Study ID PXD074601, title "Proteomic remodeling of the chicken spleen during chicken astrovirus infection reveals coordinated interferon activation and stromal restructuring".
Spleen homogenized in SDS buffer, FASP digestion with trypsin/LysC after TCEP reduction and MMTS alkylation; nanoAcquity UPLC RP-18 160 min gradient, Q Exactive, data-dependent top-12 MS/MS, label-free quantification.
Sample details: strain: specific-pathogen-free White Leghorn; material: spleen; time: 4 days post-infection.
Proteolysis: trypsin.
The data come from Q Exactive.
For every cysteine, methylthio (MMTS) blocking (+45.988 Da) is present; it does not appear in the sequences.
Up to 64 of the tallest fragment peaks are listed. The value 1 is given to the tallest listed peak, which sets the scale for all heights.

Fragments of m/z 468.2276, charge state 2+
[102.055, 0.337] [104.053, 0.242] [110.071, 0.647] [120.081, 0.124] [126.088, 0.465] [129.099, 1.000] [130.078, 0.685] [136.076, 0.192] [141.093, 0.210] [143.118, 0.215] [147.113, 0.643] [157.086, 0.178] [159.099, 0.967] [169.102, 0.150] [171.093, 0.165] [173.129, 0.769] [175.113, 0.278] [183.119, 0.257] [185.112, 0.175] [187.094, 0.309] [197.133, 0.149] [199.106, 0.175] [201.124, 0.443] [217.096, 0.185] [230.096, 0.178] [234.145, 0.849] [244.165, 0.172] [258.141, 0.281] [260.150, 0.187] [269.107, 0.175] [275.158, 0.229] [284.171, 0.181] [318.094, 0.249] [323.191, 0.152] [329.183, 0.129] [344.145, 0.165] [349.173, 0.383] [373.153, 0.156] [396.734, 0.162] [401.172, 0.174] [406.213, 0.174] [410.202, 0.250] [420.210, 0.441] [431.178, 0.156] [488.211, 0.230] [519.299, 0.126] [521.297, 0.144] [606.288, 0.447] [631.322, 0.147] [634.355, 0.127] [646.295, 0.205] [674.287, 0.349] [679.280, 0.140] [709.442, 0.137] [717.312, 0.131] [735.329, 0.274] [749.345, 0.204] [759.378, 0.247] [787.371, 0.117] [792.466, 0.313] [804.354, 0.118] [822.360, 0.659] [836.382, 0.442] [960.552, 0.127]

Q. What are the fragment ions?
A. 147.113: y1+ +K; 234.145: y2+ +S; 349.173: y3+ +D; 420.210: y4+ +A; 606.288: y5+ +W; 735.329: y6+ +E; 822.360: y7+ +S; 201.124: b2+ +LS; 804.354: y7-H2O+; 173.129: a2+; 373.153: int. WAD; 102.055: Imm-E

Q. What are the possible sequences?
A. LSEWADSK, confident, 99%

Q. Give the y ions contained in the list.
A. y1, y2, y3, y4, y5, y6 and y7.